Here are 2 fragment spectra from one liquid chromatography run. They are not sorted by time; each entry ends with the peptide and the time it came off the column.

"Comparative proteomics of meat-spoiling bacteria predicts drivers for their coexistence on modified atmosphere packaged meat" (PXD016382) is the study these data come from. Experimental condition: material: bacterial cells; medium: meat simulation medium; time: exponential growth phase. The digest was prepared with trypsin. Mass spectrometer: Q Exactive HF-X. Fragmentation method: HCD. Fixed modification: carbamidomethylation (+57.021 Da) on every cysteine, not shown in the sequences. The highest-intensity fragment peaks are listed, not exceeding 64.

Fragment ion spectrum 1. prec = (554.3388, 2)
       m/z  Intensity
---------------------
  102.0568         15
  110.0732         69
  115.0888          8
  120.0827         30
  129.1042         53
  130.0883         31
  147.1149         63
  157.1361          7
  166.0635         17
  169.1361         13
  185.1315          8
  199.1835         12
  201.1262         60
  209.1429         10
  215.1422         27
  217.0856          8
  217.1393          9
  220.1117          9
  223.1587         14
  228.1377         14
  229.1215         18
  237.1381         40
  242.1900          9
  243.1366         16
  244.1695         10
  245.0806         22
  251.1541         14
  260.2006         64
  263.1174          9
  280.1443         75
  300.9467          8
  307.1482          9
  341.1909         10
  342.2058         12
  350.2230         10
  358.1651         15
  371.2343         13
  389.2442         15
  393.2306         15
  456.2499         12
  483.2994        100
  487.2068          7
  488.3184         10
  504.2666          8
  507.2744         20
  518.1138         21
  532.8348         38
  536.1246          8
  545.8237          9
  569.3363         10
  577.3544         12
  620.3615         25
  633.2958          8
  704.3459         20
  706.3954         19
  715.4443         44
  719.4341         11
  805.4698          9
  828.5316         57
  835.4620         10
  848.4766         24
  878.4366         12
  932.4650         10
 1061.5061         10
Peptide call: (+43.01)-VHINIVEIK 0.90
Fragment matches: [(483.2994, "y8^2"), (280.1443, "b2"), (110.0732, "imm H"), (260.2006, "y2"), (147.1149, "y1"), (201.1262, "int(VE-28)"), (828.5316, "y7"), (129.1042, "y1-18"), (715.4443, "y6"), (130.0883, "y1-17"), (215.1422, "int(EI-28)"), (620.3615, "b5"), (848.4766, "b7"), (507.2744, "b4"), (229.1215, "int(VE)"), (243.1366, "int(EI)"), (393.2306, "b3"), (389.2442, "y3"), (102.0568, "imm E"), (251.1541, "int(HI)"), (228.1377, "int(IN)"), (223.1587, "int(HI-28)"), (371.2343, "y3-18"), (342.2058, "int(IVE)"), (456.2499, "int(NIVE)"), (719.4341, "b6"), (488.3184, "y4"), (242.1900, "y2-18"), (545.8237, "prec-17^2"), (115.0888, "a1")]
tR = 52.7 min

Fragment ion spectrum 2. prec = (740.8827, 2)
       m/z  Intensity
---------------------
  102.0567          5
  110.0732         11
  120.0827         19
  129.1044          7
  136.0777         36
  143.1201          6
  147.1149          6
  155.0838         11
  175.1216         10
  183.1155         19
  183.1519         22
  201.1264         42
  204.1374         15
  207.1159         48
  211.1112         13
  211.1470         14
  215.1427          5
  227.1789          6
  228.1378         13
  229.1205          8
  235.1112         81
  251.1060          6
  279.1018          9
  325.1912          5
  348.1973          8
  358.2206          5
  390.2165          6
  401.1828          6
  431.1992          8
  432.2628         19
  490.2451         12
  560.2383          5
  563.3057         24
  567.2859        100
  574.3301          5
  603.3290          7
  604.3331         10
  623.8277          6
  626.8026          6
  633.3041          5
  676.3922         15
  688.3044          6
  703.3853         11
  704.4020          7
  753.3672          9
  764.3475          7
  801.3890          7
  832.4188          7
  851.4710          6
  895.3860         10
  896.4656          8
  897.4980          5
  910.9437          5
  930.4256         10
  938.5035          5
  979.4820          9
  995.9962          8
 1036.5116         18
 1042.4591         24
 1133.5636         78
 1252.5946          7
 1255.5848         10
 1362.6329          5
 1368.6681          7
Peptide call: SFIPGFEEQLEGK 0.99
Fragment matches: [(567.2859, "y10^2"), (235.1112, "b2"), (1133.5636, "y10"), (207.1159, "a2"), (183.1519, "int(IP-28)"), (120.0827, "imm F"), (1036.5116, "y9"), (204.1374, "y2"), (211.1470, "int(IP)"), (490.2451, "y8^2"), (155.0838, "int(PG)"), (979.4820, "y8"), (431.1992, "int(PGFE)"), (348.1973, "b3"), (832.4188, "y7"), (129.1044, "y1-18"), (623.8277, "y11^2"), (688.3044, "int(PGFEEQ)"), (147.1149, "y1"), (102.0567, "imm E"), (574.3301, "y5"), (358.2206, "int(FIP)")]
tR = 54.6 min